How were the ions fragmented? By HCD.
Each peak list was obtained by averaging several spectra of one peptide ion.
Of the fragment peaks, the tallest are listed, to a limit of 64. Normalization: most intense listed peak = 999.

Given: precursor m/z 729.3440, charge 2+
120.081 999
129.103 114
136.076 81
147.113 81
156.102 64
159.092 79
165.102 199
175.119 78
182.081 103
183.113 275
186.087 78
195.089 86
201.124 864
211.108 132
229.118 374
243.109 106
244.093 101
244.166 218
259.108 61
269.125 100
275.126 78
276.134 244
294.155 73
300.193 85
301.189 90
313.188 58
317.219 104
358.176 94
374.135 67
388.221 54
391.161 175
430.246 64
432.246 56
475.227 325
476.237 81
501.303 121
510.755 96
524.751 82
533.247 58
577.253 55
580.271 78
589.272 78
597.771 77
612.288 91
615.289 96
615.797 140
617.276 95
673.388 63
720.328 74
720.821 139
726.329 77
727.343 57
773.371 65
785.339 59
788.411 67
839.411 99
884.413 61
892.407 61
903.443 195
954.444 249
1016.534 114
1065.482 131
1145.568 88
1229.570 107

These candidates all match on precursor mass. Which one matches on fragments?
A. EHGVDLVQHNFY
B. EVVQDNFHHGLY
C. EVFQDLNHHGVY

C, sequence EVFQDLNHHGVY.

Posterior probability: 99%
Fragment ions:
| m/z | ion |
|---|---|
| 120.081 | immonium F |
| 136.076 | immonium Y |
| 182.081 | y1 |
| 195.089 | internal HG |
| 201.124 | a2 |
| 211.108 | b2-H2O |
| 229.118 | b2 |
| 244.093 | internal QD |
| 275.126 | internal HH |
| 276.134 | internal FQ |
| 294.155 | internal HGV |
| 358.176 | b3-H2O |
| 391.161 | internal FQD |
| 475.227 | y4 |
| 476.237 | y4 iso1 |
| 533.247 | y9-NH3++ |
| 580.271 | b10-H2O++ |
| 589.272 | b10++ |
| 612.288 | y5 |
| 615.289 | y10++ |
| 615.797 | y10++ iso1 |
| 720.328 | precursor-H2O++ |
| 720.821 | precursor-NH3++ |
| 726.329 | y6 |
| 727.343 | y6 iso1 |
| 839.411 | y7 |
| 954.444 | y8 |
| 1065.482 | y9-NH3 |
| 1229.570 | y10 |